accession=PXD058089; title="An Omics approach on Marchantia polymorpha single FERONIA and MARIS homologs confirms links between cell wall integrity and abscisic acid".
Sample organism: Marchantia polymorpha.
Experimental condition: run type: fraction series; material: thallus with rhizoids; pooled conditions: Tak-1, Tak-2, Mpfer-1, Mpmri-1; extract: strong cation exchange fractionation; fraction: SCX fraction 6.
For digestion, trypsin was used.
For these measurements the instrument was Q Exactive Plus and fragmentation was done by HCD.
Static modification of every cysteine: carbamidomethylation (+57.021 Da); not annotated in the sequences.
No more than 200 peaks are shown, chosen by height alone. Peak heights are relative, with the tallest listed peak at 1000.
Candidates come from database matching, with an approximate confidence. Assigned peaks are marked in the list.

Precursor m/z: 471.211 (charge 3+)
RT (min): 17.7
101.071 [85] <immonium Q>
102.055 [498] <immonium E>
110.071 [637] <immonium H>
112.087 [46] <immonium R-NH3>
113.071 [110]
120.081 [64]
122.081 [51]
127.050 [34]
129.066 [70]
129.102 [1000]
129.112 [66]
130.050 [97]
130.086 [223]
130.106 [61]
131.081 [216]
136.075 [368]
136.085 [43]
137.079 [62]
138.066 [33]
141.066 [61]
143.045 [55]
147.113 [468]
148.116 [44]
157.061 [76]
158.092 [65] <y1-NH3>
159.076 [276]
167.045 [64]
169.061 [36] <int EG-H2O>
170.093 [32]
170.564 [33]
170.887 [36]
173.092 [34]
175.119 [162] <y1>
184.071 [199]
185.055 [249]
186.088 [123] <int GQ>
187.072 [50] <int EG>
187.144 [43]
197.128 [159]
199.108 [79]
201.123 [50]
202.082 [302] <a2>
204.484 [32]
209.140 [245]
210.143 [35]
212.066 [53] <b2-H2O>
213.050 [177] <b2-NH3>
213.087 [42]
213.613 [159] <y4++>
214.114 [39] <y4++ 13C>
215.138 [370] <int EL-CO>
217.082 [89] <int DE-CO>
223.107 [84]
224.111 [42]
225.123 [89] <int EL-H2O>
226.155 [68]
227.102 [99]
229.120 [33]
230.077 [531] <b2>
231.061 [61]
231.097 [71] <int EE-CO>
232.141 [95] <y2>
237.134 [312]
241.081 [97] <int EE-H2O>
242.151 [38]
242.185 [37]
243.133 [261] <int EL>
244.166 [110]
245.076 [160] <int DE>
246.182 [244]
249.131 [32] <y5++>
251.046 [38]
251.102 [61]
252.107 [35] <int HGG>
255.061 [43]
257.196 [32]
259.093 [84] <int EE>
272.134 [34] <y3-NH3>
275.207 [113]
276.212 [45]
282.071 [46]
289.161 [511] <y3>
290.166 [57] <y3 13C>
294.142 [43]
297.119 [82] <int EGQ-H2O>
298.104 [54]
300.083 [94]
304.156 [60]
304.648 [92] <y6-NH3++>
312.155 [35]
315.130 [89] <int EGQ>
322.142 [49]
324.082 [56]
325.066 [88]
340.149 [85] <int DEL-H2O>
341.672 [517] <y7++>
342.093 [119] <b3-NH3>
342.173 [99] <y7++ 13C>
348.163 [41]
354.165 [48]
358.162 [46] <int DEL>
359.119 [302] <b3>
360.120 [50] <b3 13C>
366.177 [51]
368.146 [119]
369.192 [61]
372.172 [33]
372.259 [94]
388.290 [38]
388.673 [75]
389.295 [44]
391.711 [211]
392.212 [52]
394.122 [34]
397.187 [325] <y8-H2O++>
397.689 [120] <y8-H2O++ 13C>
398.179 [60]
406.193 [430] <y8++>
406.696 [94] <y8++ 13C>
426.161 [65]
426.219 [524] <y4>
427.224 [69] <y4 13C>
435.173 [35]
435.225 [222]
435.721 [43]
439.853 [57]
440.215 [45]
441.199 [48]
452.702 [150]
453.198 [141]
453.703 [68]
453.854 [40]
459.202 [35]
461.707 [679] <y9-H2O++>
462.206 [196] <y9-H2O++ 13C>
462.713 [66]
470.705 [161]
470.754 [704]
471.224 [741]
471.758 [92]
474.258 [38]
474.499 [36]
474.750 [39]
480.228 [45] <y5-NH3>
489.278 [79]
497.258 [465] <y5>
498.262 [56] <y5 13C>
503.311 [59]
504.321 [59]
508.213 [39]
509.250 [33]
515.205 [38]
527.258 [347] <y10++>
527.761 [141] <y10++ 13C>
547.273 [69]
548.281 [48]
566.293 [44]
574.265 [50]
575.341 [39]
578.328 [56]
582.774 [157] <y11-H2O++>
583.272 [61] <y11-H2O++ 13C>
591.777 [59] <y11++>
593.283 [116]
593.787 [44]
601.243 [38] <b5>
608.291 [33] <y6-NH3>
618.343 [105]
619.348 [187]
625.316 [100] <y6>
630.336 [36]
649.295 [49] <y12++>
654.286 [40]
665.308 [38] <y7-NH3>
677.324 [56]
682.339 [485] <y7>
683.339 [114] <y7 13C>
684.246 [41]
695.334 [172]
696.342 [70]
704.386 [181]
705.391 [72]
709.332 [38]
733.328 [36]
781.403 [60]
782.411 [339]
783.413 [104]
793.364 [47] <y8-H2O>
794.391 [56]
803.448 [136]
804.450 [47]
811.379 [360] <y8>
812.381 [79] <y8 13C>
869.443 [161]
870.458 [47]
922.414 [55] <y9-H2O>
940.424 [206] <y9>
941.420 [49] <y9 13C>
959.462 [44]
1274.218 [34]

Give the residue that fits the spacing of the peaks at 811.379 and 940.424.
Observed difference: 129.045. Matching residue: glutamate (E). Residue mass: 129.043.

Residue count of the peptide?
It has 13 residues.

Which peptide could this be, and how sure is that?
NDELEEGQAHGGR (99%)
Likely co-fragmented peptide: ASYDDIKK [z=2] - 147.113 y1; 159.076 b2; 275.207 y2; 322.142 b3; 388.290 y3; 618.343 y5; 781.403 y6